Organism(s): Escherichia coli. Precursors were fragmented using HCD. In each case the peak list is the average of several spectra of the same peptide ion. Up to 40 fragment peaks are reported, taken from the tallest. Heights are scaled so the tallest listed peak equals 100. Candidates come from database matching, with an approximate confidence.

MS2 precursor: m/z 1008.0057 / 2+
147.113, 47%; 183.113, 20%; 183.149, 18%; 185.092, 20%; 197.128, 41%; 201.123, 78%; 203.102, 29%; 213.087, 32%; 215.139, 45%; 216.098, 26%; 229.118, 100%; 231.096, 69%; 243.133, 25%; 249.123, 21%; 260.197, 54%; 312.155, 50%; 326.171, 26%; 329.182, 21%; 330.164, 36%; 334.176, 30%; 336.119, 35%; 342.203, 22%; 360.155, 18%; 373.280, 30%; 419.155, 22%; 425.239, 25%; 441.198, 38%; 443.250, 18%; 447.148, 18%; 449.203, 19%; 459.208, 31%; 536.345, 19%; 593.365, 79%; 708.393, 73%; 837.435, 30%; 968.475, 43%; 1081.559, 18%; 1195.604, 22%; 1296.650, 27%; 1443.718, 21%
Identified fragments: [(147.113, "y1"), (260.197, "y2"), (373.280, "y3"), (536.345, "y4"), (593.365, "y5"), (708.393, "y6"), (837.435, "y7"), (968.475, "y8"), (1081.559, "y9"), (1195.604, "y10"), (1296.650, "y11"), (1443.718, "y12"), (229.118, "b2"), (342.203, "b3"), (443.250, "b4"), (425.239, "b4-H2O"), (201.123, "a2"), (197.128, "internal IT-H2O"), (203.102, "internal TE-CO"), (213.087, "internal TE-H2O"), (215.139, "internal IT"), (216.098, "internal TN"), (231.096, "internal TE"), (249.123, "internal FT"), (312.155, "internal DIT-H2O"), (329.182, "internal TNL"), (330.164, "internal DIT"), (334.176, "internal GYL"), (336.119, "internal N(deam)GY"), (449.203, "internal N(deam)GYL"), (459.208, "internal DITE")]
Peptide: IDITEFTNLMEN(deam)GYLLK (confidence 99%)
PTMs: deamidation on N12
Matched intensity: 85%
Bond coverage: 15 of 16
Order not shown by the fragments: I1-D2